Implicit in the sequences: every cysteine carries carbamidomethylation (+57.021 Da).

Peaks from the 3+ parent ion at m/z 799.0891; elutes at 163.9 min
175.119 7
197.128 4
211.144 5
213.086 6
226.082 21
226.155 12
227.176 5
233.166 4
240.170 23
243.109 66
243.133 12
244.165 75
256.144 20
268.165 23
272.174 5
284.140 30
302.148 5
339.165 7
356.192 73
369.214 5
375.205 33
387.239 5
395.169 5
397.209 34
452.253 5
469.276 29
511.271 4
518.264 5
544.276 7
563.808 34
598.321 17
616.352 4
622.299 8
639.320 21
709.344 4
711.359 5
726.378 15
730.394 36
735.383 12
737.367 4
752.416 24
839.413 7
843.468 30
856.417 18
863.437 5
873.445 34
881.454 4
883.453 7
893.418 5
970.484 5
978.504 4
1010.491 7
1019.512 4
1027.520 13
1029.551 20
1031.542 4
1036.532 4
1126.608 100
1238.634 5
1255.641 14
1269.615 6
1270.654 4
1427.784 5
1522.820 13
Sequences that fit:
1. NQLLEQFPGIEPWLNQIMPK - 99%
Formula: C111H171N27O30S | Matched intensity: 81% | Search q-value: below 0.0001 | Protein: Malignant T-cell-amplified sequence 1 (Mcts1, Q9DB27) | Residues: 27-46 | Taxon: Mus musculus | Neutral mass: 2394.245 Da
Ion assignments: 226.082 is b2-NH3, 226.155 is y2-H2O, 227.176 is internal LL, 243.109 is b2, 243.133 is internal LE, 244.165 is y2, 256.144 is internal PW-CO, 268.165 is internal PGI, 284.140 is internal PW, 302.148 is internal FPG, 339.165 is b3-NH3, 356.192 is b3, 375.205 is y3, 397.209 is internal PGIE, 452.253 is b4-NH3, 469.276 is b4, 518.264 is internal LEQF, 563.808 is y9^2, 598.321 is b5, 616.352 is y5, 639.320 is internal PWLNQ, 709.344 is b6-NH3, 726.378 is b6, 730.394 is y6, 843.468 is y7, 856.417 is b7-NH3, 873.445 is b7, 970.484 is b8, 1010.491 is b9-NH3, 1027.520 is b9, 1029.551 is y8, 1126.608 is y9, 1238.634 is y10-NH3, 1255.641 is y10, 1522.820 is y13

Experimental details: The sample was prepared from Mus musculus. Recorded for this sample: material: whole brain; genotype: microglia-specific Grb2 knockout (Cx3cr1-Cre Grb2 fl/fl); health: hydrocephalus. Protein cleavage by trypsin. The mass spectrometer used was Q Exactive Plus, with HCD as the fragmentation method.